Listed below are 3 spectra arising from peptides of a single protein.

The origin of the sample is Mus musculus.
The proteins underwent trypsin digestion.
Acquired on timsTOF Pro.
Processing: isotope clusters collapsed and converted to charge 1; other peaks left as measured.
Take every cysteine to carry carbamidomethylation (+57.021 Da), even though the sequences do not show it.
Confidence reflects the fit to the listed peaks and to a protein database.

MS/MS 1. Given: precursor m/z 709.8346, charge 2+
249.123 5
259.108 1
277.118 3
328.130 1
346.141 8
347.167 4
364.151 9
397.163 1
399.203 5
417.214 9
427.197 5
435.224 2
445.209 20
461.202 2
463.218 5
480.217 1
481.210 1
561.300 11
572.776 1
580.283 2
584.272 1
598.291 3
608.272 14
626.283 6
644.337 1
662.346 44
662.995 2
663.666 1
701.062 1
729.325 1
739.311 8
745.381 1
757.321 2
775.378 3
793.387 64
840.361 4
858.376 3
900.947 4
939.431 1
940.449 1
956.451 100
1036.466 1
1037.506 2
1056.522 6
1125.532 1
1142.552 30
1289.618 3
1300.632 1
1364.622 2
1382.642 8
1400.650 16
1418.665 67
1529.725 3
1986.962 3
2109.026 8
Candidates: {"EFSVYMTK[hydroxyisobutyryl]DGR": "90%"}
Fragment annotation:
- 956.451: y7
- 1418.665: p
- 793.387: y6
- 662.346: y5
- 1142.552: y9
- 445.209: b4-H2O
- 608.272: b5-H2O
- 561.300: y4
- 364.151: b3
- 346.141: b3-H2O
- 739.311: b6-H2O
- 626.283: b5
- 249.123: a2
- 463.218: b4
- 347.167: y3
- 840.361: b7-H2O
- 598.291: a5
- 775.378: y6-H2O
- 1289.618: y10
- 277.118: b2
- 858.376: b7
- 757.321: b6
- 435.224: a4
- 1037.506: y8-H2O
- 939.431: y7-NH3
- 644.337: y5-H2O
- 481.210: SVYM internal
- 1125.532: y9-NH3
- 259.108: b2-H2O
- 729.325: a6

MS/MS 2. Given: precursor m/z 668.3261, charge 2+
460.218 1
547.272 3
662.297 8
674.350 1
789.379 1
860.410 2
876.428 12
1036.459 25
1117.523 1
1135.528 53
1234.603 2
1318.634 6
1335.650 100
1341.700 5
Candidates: {"TVVCK[hydroxyisobutyryl]DAEEAK": "90%"}
Fragment annotation:
- 1335.650: p
- 1135.528: y9
- 1036.459: y8
- 876.428: y7
- 662.297: y6
- 547.272: y5
- 1234.603: y10
- 860.410: b7
- 674.350: b5
- 789.379: b6
- 1117.523: y9-H2O
- 460.218: b4

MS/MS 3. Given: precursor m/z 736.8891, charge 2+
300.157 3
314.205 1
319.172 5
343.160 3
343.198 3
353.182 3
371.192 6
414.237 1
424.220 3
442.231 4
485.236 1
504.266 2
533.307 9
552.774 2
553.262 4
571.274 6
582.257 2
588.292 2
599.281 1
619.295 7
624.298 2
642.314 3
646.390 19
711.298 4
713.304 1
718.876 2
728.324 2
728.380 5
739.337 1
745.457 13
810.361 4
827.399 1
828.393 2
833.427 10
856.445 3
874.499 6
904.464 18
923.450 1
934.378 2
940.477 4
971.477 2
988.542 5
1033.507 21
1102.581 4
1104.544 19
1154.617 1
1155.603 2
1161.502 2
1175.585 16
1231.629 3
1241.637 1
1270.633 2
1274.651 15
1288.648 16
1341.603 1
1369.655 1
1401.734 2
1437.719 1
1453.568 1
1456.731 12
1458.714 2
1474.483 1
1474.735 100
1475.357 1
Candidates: {"ALGENNEVLK[hydroxyisobutyryl]SGR": "90%"}
Fragment annotation:
- 646.390: y5
- 1288.648: y11
- 745.457: y6
- 533.307: y4
- 371.192: b4
- 874.499: y7
- 319.172: y3
- 988.542: y8
- 728.380: p-NH3++
- 711.298: b7-NH3
- 940.477: b9
- 810.361: b8-NH3
- 1102.581: y9
- 300.157: LGE internal
- 353.182: b4-H2O
- 343.198: a4
- 1231.629: y10
- 343.160: NEV internal
- 728.324: b7
- 1401.734: y12
- 582.257: b6-NH3
- 1270.633: y11-H2O
- 599.281: b6
- 485.236: b5
- 923.450: b9-NH3
- 827.399: b8
- 1241.637: b11
- 1154.617: b10

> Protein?
Aspartate aminotransferase, mitochondrial (Got2, P05202).

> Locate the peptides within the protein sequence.
ALGENNEVLKSGR (113-125), TVVCKDAEEAK (292-302), EFSVYMTKDGR (397-407).

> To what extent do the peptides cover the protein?
Of the 430 residues in the protein, the peptides cover 35, or 8%.